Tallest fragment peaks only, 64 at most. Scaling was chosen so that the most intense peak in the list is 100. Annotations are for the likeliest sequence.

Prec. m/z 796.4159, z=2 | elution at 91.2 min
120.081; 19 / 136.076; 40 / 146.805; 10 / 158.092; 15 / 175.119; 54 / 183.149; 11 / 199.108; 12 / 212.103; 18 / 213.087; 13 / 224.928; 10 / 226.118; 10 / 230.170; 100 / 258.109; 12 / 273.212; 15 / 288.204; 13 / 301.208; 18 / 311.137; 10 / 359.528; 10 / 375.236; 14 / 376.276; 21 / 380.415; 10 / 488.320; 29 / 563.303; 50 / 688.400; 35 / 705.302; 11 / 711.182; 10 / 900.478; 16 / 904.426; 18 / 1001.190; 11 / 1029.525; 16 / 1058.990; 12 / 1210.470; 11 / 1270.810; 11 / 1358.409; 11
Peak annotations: imm. F at 120.081, y(1)-NH3 at 158.092, y(1) at 175.119, int PD at 213.087, whole tag at 230.170, a(1) at 273.212, y(2) at 288.204, b(1) at 301.208, y(3) at 375.236, y(4) at 488.320, b(3) at 563.303, y(6) at 688.400, y(8) at 900.478, b(6) at 904.426, y(9) at 1029.525
Top hit: [TMT6plex]-AFDEPDAELSIR
Match confidence: 99%
PTMs: a TMT 6/10/11-plex tag on the N-terminus
Precursor error: +5.0 ppm
Explained intensity: 63%
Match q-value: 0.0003
From protein: Transient receptor potential cation channel subfamily M member 2 (Trpm2, Q91YD4)
Residues: 1214-1225

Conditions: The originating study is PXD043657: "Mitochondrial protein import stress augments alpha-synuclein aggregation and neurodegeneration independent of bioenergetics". Origin (species): Mus musculus. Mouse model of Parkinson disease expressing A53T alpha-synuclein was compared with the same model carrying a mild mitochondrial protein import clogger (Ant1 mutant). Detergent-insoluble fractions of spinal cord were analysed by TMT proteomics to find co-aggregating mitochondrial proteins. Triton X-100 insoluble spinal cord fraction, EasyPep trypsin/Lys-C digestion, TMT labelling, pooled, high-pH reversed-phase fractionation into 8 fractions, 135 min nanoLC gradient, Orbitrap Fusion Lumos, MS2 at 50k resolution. The sample: material: spinal cord, Triton X-100 insoluble fraction; extract: 0.5% Triton X-100 insoluble fraction. For digestion, trypsin was used. Spectra from Orbitrap Fusion Lumos.